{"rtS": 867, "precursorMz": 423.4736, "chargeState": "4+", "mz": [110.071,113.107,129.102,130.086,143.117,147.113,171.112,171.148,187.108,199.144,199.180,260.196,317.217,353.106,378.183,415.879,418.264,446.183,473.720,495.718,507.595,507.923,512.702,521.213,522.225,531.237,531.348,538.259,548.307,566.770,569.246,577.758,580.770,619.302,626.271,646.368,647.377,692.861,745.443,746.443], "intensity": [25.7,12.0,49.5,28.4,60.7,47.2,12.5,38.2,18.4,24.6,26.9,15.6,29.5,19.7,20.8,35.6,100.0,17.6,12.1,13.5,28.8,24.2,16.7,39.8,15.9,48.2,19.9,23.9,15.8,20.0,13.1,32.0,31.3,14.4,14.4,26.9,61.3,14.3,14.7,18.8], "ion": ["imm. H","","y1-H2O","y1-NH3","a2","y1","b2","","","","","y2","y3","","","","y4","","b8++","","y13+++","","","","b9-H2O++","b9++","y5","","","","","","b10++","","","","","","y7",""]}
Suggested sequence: AVHHDEEKDVITGLK
Reliability: high, 99%
Other contenders: none found
Modifications: none | Chemical formula: C73H119N21O25 | Calculated monoisotopic mass: 1689.8686 Da | Precursor error: -2.0 ppm | Intensity explained: 49% | Source protein: NADPH oxidase 2 (CYBB, P04839) | Position in protein: 492-506 | Observed mass: 1689.865 Da | Residues whose order the peaks leave open: A1-V2, H3-K8

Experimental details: Sample from Homo sapiens. Proteomic analysis of colon biopsy tissue from ulcerative colitis patients, comparing responders and non-responders to infliximab, and severe versus mild disease without infliximab history. The aim is to identify candidate drug targets and predictors of non-response to infliximab. Digestion of the proteins employed trypsin. Acquired on Orbitrap Exploris 480 with HCD.